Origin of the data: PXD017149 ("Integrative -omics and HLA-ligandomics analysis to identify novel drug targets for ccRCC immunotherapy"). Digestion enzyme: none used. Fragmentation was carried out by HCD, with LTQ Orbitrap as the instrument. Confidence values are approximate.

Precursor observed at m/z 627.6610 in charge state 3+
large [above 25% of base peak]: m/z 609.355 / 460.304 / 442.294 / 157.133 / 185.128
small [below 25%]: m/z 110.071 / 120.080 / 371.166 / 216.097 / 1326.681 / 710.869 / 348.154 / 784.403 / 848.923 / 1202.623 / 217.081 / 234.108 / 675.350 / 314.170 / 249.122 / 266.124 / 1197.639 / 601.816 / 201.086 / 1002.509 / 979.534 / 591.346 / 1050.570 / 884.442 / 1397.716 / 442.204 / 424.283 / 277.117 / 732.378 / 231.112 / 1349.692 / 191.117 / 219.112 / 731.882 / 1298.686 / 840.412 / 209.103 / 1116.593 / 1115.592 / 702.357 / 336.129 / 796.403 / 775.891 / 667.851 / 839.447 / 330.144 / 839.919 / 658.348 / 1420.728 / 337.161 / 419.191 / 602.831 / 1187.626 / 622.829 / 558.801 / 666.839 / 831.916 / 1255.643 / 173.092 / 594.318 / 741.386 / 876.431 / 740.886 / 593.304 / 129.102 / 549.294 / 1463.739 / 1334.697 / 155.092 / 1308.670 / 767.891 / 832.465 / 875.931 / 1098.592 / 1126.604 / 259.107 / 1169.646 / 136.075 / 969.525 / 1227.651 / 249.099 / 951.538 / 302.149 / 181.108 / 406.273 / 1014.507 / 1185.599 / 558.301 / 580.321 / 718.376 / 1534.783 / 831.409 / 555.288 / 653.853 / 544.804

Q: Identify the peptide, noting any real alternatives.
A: LAEFAFSLYRQLAHQS
Estimated confidence: almost certain, 99%
Other possibilities: -

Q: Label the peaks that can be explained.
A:
234.108 → y(2)
371.166 → y(3)
442.204 → y(4)
555.288 → y(5)
839.447 → y(7)
1002.509 → y(8)
1115.592 → y(9)
558.301 → y(9)^2
1202.623 → y(10)
601.816 → y(10)^2
1349.692 → y(11)
675.350 → y(11)^2
1420.728 → y(12)
710.869 → y(12)^2
784.403 → y(13)^2
848.923 → y(14)^2
884.442 → y(15)^2
185.128 → b(2)
314.170 → b(3)
1326.681 → b(11)
216.097 → y(2)-18
217.081 → y(2)-17
549.294 → y(9)-18^2
1185.599 → y(10)-17
593.304 → y(10)-17^2
666.839 → y(11)-17^2
702.357 → y(12)-17^2
775.891 → y(13)-17^2
839.919 → y(14)-18^2
840.412 → y(14)-17^2
875.931 → y(15)-17^2
1308.670 → b(11)-18
157.133 → a(2)
1298.686 → a(11)
173.092 → internal-AE-28
181.108 → internal-AH-28
191.117 → internal-FA-28
201.086 → internal-AE
209.103 → internal-AH
219.112 → internal-FA
249.122 → internal-EF-28
259.107 → internal-EF-18
266.124 → internal-HQ
277.117 → internal-EF
330.144 → internal-AEF-18
337.161 → internal-AHQ
348.154 → internal-AEF
419.191 → internal-AEFA
110.071 → imm(H)
120.080 → imm(F)
136.075 → imm(Y)
876.431 → y(15)-17^2 13C
1116.593 → y(9) 13C

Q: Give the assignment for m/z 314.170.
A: Peak m/z 314.170 -> b(3): the first 3 residues (LAE), charge 1+.

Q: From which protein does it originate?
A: Alpha-1-antitrypsin (SERPINA1, P01009), residues 54 to 69.

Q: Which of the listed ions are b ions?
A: b2, b3 and b11.